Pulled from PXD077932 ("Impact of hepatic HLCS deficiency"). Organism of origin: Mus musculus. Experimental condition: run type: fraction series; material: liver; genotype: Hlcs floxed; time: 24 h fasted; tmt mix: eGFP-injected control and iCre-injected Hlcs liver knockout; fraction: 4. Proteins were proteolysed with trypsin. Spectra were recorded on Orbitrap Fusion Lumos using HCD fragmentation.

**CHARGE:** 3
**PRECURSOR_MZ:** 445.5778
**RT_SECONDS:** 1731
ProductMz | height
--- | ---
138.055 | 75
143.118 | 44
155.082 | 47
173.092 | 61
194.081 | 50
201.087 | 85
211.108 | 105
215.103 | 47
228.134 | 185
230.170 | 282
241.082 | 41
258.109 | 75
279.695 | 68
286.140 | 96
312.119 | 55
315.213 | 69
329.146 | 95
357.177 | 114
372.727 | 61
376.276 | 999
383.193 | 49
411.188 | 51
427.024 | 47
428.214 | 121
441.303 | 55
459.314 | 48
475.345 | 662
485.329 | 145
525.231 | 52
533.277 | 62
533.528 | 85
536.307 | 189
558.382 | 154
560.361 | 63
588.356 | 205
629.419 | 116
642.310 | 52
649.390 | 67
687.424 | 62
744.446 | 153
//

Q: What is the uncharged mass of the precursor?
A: Neutral mass = 3 × (m/z − 1.00728) = 1333.712 Da.

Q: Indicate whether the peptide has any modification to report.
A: Yes, as follows: oxidation on M8 and a TMT 6/10/11-plex tag on K10.

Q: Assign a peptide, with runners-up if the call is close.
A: VQEAVDAM(ox)VK(tmt)
Confidence: 99%

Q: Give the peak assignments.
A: internal EA-CO = 173.092 | internal EA = 201.087 | b2-NH3 = 211.108 | internal VD = 215.103 | b2 = 228.134 | cleaved tag = 230.170 | internal QE = 258.109 | internal AVD = 286.140 | internal QEA = 329.146 | b3 = 357.177 | y1 = 376.276 | b4-NH3 = 411.188 | b4 = 428.214 | y2 = 475.345 | y3-CH4SO = 558.382 | y4-CH4SO = 629.419 | b6 = 642.310 | y5-CH4SO = 744.446

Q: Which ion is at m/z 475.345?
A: At m/z 475.345 the ion is y2, which denotes the last 2 residues (VK), charge 1+.

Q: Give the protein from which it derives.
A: Protein FAM136A (Fam136a, Q9CR98), residues 9 to 18.

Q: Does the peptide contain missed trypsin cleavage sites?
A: Count: 0.